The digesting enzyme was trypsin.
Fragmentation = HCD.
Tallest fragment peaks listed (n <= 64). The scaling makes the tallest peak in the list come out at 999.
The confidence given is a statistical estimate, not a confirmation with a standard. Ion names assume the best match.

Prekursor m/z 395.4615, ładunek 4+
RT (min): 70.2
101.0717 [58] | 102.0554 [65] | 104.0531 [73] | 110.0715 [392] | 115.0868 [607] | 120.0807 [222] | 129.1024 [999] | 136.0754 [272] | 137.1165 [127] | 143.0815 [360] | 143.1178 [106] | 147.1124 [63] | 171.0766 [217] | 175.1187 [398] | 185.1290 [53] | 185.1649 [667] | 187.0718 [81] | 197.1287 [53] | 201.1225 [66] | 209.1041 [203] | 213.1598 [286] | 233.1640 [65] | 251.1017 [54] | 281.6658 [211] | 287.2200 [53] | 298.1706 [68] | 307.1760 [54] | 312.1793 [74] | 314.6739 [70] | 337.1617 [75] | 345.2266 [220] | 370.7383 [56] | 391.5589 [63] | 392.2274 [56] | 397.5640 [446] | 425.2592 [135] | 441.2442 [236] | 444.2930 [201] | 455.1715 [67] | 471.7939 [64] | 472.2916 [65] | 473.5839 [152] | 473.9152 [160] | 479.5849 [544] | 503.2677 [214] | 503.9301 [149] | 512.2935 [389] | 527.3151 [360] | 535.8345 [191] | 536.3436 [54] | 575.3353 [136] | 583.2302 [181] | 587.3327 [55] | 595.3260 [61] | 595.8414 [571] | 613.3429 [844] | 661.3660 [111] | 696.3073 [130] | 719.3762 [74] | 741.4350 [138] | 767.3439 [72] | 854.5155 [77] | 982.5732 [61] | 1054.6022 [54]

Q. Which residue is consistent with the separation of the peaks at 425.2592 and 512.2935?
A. The spacing comes out at 87.0343. That corresponds to serine (S), residue mass 87.0320.

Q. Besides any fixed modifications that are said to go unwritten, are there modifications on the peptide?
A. Modified: yes (deamidation on N3).

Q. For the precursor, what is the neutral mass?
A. With 1.00728 as the proton mass, (m/z − 1.00728) × 4 = 1577.817 Da.

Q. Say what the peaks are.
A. 101.0717: imm(Q), 104.0531: imm(M), 110.0715: imm(H), 115.0868: a2, 143.0815: b2, 175.1187: y1, 187.0718: int. AN[Deamidated], 201.1225: int. SL, 209.1041: int. HA, 298.1706: y5-H2O^2, 307.1760: y5^2, 312.1793: y2, 337.1617: int. HAQ, 397.5640: y10^3, 425.2592: y3, 441.2442: y11^3, 455.1715: int. AN[Deamidated]MH, 479.5849: y12^3, 503.2677: y13^3, 512.2935: y4, 527.3151: y9^2, 587.3327: y10-NH3^2, 595.3260: y5-H2O, 595.8414: y10^2, 613.3429: y5, 661.3660: y11^2, 741.4350: y6, 854.5155: y7, 982.5732: y8

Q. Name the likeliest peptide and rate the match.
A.
1. AAN[Deamidated]MHAQIKTSLHR, 95%

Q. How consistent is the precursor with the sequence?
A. Error in ppm: +4.6 (calculated m/z 395.4597).